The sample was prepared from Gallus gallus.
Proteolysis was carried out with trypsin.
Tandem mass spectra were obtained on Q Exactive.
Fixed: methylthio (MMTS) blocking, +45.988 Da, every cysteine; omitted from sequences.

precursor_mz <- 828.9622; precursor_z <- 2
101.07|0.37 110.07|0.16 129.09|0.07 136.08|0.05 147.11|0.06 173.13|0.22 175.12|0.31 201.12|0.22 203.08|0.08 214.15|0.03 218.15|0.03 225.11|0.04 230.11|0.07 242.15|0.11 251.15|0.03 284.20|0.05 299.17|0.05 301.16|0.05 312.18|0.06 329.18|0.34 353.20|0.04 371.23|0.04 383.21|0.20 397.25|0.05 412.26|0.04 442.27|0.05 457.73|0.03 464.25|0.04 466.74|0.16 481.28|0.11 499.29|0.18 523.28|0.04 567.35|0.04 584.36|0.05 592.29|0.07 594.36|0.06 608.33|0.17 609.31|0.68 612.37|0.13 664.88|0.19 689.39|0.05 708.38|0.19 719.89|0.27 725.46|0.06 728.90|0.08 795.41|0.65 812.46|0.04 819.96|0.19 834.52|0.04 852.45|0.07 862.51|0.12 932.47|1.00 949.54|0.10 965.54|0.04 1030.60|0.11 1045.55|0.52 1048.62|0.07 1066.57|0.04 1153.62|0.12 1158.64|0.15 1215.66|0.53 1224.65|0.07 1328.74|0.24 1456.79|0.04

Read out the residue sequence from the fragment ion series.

The precursor, m/z 828.9622 with charge state 2+, has neutral mass 1655.910 Da.

y ions in order from the C-terminus, measured from water plus a proton (19.018):
y1 175.12: +156.10 = R
y2 312.18: +137.06 = H
y3 383.21: +71.03 = A
y5 609.31: +226.10 = a gap that fits E + P (order open)
y6 708.38: +99.07 = V
y7 795.41: +87.03 = S
y8 932.47: +137.06 = H
y9 1045.55: +113.08 = L/I
y10 1158.64: +113.09 = L/I
y11 1215.66: +57.02 = G
y12 1328.74: +113.08 = L/I
y13 1456.79: +128.05 = Q
Delta (MH+ - last y): 200.13 = a gap that fits L/I + S, or T + V (order open)

b series, N-terminal end first, starting from the mass of a proton (1.007):
b2 201.12: +200.11 = a gap that fits L/I + S, or T + V (order open)
b3 329.18: +128.06 = Q
b4 442.27: +113.09 = L/I
b5 499.29: +57.02 = G
b6 612.37: +113.08 = L/I
b7 725.46: +113.09 = L/I
b8 862.51: +137.05 = H
b9 949.54: +87.03 = S
b10 1048.62: +99.08 = V

Together the steps give [200.11 Da]QLGLLHSV[226.10 Da]AHR, with each open stretch written as its mass. Read L as L or I.

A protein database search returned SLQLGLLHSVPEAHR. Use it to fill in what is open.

- SL: calculated 200.116, observed 200.11
- PE: calculated 226.095, observed 226.10
Whole peptide: calculated 1655.911 Da, measured 1655.910.

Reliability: 99%
Matched peaks:
* 101.07 = immonium Q
* 110.07 = immonium H
* 173.13 = a2
* 175.12 = y1
* 201.12 = b2
* 251.15 = LH internal
* 284.20 = LGL internal
* 299.17 = QLG internal
* 312.18 = y2
* 329.18 = b3
* 383.21 = y3
* 412.26 = LQLG internal
* 442.27 = b4
* 457.73 = y8-18^2
* 466.74 = y8^2
* 481.28 = b5-18
* 499.29 = b5
* 523.28 = y9^2
* 592.29 = y5-17
* 594.36 = b6-18
* 608.33 = y11^2
* 609.31 = y5
* 612.37 = b6
* 664.88 = y12^2
* 708.38 = y6
* 719.89 = y13-18^2
* 725.46 = b7
* 728.90 = y13^2
* 795.41 = y7
* 819.96 = p-18^2
* 834.52 = a8
* 862.51 = b8
* 932.47 = y8
* 949.54 = b9
* 1030.60 = b10-18
* 1045.55 = y9
* 1048.62 = b10
* 1158.64 = y10
* 1215.66 = y11
* 1328.74 = y12
* 1456.79 = y13